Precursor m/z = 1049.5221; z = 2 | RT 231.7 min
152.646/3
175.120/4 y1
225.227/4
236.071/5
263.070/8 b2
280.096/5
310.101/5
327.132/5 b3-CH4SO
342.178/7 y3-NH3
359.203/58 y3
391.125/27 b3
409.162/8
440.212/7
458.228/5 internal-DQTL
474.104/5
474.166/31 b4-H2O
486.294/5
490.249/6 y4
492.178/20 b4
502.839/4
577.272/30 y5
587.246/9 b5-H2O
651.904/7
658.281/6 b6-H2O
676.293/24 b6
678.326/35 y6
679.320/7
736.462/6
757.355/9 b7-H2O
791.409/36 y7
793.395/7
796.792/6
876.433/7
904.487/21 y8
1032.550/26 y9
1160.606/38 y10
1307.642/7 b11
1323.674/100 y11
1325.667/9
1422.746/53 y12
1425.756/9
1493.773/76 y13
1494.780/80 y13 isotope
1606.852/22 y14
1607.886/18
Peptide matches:
1. M(ox)DQTLAVYQQILTSMPSR (confidence 0.99)
Chemical formula: C89H148N24O30S2
Intensity explained: 85%
Bonds covered: 15 of 17
Protein match: Leptin (LEP, P41159)
Position in protein: 75-92
Taxon: Homo sapiens

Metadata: Derived from Homo sapiens. Experimental condition: material: peripheral blood mononuclear cell nuclear extract; treatment: none (nuclear proteome); extract: nuclear extract, FASP digest; method: label-free, UPS2 spike-in. Protease used: trypsin. Fragment ions were generated by HCD.